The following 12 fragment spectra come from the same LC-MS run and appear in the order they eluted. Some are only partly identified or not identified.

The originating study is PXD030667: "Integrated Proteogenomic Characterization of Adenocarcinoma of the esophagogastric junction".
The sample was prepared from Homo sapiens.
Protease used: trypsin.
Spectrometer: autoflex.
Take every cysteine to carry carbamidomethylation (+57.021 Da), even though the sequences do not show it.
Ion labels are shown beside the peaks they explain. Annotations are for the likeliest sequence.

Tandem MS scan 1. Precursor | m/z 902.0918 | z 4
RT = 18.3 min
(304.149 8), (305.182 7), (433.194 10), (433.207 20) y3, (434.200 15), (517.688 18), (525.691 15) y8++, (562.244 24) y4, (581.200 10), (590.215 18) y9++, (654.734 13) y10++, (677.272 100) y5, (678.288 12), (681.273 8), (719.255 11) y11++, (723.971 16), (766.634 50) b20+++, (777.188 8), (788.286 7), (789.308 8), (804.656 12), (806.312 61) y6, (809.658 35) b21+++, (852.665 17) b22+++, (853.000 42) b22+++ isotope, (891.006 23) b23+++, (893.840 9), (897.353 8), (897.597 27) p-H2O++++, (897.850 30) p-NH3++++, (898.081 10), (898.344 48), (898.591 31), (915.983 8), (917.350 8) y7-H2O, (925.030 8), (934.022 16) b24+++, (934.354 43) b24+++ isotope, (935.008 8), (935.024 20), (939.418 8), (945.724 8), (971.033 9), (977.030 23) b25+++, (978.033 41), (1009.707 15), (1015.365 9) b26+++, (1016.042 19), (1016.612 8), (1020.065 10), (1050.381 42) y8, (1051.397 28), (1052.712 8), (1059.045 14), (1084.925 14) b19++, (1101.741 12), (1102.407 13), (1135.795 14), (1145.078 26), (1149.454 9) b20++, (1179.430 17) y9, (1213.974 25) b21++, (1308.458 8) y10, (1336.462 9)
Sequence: M[+15.9949]HNLHGTKPPPS[+79.9663]EGSDEEEEEEDEEDEEER
Estimated confidence: 30%
Also possible: M[+15.9949]HNLHGT[+79.9663]KPPPSEGSDEEEEEEDEEDEEER (30%); M[+15.9949]HNLHGTKPPPSEGS[+79.9663]DEEEEEEDEEDEEER (30%)
These differ only in where the modification sits.
Protein match: Glutamate-rich WD repeat-containing protein 1 (GRWD1, Q9BQ67)
Location: 108-137
Species: Homo sapiens
Measured neutral mass: 3604.338 Da

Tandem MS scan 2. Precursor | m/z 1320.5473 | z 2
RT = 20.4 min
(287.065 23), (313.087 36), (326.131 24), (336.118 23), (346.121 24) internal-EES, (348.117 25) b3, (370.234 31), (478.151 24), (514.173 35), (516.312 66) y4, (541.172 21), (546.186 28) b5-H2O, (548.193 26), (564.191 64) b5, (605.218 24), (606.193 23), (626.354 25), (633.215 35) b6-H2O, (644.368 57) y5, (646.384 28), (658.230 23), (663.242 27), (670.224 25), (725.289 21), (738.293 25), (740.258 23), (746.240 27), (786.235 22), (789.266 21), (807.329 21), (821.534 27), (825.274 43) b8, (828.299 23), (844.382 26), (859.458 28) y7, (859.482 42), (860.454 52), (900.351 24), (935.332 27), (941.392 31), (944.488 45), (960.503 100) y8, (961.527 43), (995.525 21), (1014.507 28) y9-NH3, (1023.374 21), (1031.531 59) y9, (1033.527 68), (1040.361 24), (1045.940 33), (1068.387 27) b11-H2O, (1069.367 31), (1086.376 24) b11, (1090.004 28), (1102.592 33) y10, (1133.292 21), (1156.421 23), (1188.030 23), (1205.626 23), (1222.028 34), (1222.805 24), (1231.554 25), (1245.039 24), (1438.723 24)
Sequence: M[+15.9949]AEESSSSSSSSS[+79.9663]PTAATSQQQQLK
Estimated confidence: 55%
Also possible: M[+15.9949]AEESSSSSSSS[+79.9663]SPTAATSQQQQLK (15%)
These differ only in where the modification sits.
Measured neutral mass: 2639.080 Da

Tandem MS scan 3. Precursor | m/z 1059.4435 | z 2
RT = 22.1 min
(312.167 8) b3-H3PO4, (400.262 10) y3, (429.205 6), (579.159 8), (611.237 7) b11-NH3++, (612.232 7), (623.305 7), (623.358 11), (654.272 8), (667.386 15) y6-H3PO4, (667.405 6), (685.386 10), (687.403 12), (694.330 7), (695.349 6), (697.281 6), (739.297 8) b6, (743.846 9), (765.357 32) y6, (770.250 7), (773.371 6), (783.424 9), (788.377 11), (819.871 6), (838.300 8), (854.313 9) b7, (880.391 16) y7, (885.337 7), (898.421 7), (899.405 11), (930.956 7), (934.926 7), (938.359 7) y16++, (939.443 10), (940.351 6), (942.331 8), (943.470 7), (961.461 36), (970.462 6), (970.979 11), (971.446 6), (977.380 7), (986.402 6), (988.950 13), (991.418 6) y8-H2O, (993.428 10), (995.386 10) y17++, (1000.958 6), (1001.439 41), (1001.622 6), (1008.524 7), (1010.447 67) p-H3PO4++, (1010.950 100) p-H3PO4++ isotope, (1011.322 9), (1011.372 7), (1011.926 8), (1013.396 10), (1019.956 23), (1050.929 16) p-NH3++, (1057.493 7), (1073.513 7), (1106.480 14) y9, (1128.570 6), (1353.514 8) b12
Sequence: KNS[+79.9663]TDLDSAPEDPTS[+79.9663]PKR
Estimated confidence: 40%
Also possible: KNST[+79.9663]DLDSAPEDPTS[+79.9663]PKR (40%); KNSTDLDS[+79.9663]APEDPTS[+79.9663]PKR (10%)
These differ only in where the modification sits.
Protein match: Protein capicua homolog (CIC, Q96RK0)
Location: 2304-2321
Species: Homo sapiens
Measured neutral mass: 2116.872 Da

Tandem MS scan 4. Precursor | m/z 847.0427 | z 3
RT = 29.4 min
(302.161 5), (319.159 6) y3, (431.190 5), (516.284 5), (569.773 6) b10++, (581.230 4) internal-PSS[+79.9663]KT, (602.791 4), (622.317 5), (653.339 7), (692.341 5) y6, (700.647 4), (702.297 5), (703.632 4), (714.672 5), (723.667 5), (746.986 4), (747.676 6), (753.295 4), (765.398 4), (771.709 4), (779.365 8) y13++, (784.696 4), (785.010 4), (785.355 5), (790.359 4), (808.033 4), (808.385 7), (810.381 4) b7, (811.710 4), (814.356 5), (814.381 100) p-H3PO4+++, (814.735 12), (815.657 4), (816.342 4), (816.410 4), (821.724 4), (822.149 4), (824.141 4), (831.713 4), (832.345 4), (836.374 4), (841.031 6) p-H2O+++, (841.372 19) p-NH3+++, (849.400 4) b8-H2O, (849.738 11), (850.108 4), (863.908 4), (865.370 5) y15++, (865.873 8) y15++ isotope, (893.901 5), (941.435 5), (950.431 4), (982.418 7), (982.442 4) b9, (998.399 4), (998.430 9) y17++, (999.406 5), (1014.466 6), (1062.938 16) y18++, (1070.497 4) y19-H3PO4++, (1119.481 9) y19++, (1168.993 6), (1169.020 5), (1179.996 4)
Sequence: GMIIEHEGDRPSS[+79.9663]KTEIEMDGK
Estimated confidence: 40%
Also possible: GMIIEHEGDRPSSKT[+79.9663]EIEMDGK (35%); GMIIEHEGDRPS[+79.9663]SKTEIEMDGK (15%)
These differ only in where the modification sits.
Protein match: Sodium/calcium exchanger 1 (SLC8A1, P32418)
Location: 273-294
Species: Homo sapiens
Measured neutral mass: 2538.106 Da

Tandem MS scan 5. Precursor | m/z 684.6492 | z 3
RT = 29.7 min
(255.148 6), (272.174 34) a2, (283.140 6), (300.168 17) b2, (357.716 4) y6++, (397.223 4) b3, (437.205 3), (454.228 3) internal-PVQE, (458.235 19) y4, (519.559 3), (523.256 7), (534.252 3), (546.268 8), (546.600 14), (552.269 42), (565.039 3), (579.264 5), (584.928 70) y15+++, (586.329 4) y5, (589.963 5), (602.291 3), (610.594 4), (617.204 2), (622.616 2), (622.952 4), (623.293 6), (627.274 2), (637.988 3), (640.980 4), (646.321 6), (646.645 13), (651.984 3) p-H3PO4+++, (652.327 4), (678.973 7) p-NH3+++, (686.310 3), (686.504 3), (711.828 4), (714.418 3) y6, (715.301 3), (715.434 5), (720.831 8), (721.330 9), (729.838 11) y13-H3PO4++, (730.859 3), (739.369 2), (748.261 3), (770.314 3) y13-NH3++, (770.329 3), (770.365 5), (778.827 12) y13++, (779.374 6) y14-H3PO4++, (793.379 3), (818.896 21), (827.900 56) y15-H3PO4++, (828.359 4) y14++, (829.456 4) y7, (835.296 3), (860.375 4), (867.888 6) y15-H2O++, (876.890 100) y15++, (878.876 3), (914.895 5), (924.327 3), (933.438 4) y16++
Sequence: WLPVQESS[+79.9663]TDDKKPGER
Estimated confidence: 45%
Also possible: WLPVQES[+79.9663]STDDKKPGER (45%); WLPVQESST[+79.9663]DDKKPGER (5%)
These differ only in where the modification sits.
Protein match: Signal peptidase complex subunit 1 (SPCS1, Q9Y6A9)
Location: 144-160
Species: Homo sapiens
Measured neutral mass: 2050.926 Da

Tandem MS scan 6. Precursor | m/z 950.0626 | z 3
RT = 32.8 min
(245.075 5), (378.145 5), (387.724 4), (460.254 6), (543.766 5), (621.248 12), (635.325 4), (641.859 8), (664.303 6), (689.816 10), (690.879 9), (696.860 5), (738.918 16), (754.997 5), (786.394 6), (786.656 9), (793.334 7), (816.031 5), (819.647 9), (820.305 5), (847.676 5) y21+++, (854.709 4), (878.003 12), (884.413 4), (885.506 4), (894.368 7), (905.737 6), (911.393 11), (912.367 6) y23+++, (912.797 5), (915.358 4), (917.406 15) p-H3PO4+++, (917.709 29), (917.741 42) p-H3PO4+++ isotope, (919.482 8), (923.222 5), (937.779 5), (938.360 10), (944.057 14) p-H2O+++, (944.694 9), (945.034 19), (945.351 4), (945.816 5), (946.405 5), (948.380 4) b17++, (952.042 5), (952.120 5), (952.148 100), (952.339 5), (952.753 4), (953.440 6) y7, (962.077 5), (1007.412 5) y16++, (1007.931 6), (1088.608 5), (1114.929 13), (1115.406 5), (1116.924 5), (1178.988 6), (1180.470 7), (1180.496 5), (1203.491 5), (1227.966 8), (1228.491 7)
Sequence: IGHHSTSDDSSAY[+79.9663]RSVDEVNYWDK
Estimated confidence: 45%
Measured neutral mass: 2847.166 Da

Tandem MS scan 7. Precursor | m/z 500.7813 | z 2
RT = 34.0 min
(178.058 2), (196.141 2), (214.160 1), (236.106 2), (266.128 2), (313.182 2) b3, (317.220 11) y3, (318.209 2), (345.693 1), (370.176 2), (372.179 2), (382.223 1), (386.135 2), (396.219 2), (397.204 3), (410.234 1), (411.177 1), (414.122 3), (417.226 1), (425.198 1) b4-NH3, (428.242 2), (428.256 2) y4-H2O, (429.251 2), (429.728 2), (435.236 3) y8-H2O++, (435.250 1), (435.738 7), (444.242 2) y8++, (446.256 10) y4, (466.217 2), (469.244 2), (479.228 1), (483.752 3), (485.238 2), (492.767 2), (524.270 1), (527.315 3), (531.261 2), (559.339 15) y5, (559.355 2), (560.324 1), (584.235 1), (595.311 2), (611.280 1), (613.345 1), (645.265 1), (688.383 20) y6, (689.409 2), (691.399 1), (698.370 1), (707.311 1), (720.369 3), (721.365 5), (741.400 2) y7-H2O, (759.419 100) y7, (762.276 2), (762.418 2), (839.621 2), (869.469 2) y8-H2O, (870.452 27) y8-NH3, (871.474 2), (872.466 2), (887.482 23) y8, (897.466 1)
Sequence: LQAEIEGLK
Estimated confidence: 98%
Theoretical neutral mass: 999.5601 Da
Protein match: Keratin, type II cytoskeletal 8 (KRT8, P05787)
Location: 317-325
Species: Homo sapiens
Measured neutral mass: 999.548 Da
Order not shown by the fragments: G7-K9

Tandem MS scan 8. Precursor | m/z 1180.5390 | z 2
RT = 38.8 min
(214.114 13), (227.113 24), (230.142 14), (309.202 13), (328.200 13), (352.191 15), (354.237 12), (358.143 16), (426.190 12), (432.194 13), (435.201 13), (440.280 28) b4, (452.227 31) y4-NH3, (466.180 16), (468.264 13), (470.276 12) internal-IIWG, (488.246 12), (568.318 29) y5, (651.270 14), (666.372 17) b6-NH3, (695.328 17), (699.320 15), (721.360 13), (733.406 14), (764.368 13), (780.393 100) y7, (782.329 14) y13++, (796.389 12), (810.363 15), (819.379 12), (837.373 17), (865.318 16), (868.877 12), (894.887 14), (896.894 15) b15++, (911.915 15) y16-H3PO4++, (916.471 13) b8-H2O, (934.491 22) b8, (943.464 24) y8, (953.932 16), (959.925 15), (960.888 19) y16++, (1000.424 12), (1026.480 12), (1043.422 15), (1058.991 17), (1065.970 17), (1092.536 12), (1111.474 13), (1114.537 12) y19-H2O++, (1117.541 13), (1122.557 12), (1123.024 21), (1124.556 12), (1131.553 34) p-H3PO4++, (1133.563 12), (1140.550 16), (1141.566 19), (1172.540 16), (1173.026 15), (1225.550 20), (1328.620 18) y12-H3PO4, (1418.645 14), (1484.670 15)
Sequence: NVIIWGNHSS[+79.9663]TQYPDVNHAK
Estimated confidence: 50%
Also possible: NVIIWGNHS[+79.9663]STQYPDVNHAK (25%); NVIIWGNHSST[+79.9663]QYPDVNHAK (15%)
These differ only in where the modification sits.
Protein match: Malate dehydrogenase, cytoplasmic (MDH1, P40925)
Location: 180-199
Species: Homo sapiens
Measured neutral mass: 2359.063 Da

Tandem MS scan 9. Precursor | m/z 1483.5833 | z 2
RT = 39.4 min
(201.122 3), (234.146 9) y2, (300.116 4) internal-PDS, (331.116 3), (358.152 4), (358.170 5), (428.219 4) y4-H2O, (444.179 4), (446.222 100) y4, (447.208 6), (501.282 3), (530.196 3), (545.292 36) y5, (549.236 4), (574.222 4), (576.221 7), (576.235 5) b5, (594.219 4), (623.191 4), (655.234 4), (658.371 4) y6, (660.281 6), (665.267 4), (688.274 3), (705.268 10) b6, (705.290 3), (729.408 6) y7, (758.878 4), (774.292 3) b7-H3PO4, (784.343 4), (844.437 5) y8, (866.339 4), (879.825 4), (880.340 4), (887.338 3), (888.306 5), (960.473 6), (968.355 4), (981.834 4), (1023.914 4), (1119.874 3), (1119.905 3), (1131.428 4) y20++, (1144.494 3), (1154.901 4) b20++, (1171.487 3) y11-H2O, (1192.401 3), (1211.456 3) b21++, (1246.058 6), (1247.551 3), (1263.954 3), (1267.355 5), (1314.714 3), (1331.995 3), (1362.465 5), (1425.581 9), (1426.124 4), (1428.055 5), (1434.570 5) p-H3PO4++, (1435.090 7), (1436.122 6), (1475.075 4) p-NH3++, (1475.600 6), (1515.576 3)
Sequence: DTMDLES[+79.9663]SSSEEEKEDDDDALVPDSK
Estimated confidence: 25%
Also possible: DTMDLESS[+79.9663]SSEEEKEDDDDALVPDSK (20%); DTMDLESSSS[+79.9663]EEEKEDDDDALVPDSK (20%); DTMDLESSS[+79.9663]SEEEKEDDDDALVPDSK (20%)
These differ only in where the modification sits.
Protein match: Transport and Golgi organization protein 1 homolog (MIA3, Q5JRA6)
Location: 399-424
Species: Homo sapiens
Measured neutral mass: 2965.152 Da

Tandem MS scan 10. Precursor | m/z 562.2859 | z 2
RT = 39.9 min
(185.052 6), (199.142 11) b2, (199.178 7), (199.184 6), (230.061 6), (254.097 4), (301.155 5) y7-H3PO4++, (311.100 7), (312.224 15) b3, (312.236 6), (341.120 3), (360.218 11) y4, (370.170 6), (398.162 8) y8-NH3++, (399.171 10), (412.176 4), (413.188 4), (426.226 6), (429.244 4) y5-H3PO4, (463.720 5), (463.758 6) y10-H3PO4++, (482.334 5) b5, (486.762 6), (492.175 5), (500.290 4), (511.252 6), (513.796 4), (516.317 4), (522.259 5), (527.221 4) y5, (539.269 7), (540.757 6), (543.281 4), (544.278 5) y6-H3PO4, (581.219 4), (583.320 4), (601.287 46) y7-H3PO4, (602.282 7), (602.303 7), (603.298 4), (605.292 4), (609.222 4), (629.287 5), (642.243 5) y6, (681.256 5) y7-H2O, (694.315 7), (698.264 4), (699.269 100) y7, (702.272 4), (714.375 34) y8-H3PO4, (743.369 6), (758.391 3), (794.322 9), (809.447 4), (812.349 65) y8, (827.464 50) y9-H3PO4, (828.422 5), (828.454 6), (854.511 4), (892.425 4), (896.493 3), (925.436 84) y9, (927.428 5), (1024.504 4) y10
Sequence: VVLIGDS[+79.9663]GVGK
Estimated confidence: 95%
Theoretical neutral mass: 1122.5686 Da
Measured neutral mass: 1122.557 Da
Order not shown by the fragments: G8-K11

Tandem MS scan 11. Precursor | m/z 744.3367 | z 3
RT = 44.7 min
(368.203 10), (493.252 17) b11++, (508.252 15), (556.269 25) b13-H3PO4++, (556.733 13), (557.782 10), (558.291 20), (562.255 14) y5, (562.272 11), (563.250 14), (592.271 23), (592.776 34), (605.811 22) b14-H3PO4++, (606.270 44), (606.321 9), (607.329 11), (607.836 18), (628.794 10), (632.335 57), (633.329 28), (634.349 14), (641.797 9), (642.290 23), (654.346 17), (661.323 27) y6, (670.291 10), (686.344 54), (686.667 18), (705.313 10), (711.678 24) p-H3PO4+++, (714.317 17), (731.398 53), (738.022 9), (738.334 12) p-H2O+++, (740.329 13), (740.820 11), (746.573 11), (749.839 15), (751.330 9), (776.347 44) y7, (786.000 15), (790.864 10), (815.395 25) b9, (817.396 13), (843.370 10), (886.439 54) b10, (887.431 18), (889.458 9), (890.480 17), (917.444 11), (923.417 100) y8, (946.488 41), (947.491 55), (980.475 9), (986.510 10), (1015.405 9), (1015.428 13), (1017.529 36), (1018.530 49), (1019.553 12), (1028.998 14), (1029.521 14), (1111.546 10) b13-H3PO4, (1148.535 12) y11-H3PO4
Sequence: RGTGGVDTAAVGS[+79.9663]VFDVSNADR
Estimated confidence: 90%
Theoretical neutral mass: 2230.0016 Da
Protein match: Creatine kinase M-type (CKM, P06732)
Location: 320-341
Species: Homo sapiens
Measured neutral mass: 2229.988 Da
Order not shown by the fragments: R1-A9, G12-V14, S18-R22

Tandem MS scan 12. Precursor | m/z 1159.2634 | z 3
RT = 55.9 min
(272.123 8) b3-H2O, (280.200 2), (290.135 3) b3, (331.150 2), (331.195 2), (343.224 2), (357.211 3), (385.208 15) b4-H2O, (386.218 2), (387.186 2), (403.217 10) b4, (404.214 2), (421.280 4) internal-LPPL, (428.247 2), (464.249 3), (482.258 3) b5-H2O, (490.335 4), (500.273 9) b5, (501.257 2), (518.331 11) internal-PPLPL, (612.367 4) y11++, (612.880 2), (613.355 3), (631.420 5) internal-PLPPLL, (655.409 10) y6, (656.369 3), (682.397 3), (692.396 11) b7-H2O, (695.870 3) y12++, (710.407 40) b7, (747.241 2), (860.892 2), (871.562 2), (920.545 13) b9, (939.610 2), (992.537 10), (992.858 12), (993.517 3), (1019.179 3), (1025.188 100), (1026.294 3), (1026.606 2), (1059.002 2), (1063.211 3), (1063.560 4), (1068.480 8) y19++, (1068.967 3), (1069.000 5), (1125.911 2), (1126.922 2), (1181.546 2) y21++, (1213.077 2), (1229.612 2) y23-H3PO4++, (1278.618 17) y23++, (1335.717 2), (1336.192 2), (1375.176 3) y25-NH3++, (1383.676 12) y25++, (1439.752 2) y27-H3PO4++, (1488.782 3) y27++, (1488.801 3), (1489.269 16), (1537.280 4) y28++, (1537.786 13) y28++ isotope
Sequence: TSTLPPLPLPPLLPGDDDMDS[+79.9663]PKETLPSKPVK
Estimated confidence: 85%
Theoretical neutral mass: 3474.7609 Da
Protein match: Cyclin-dependent kinase 12 (CDK12, Q9NYV4)
Location: 624-655
Species: Homo sapiens
Measured neutral mass: 3474.768 Da
Order not shown by the fragments: T1-T3, P6-L7, P8-L9, P14-D20, P22-L26, P27-K32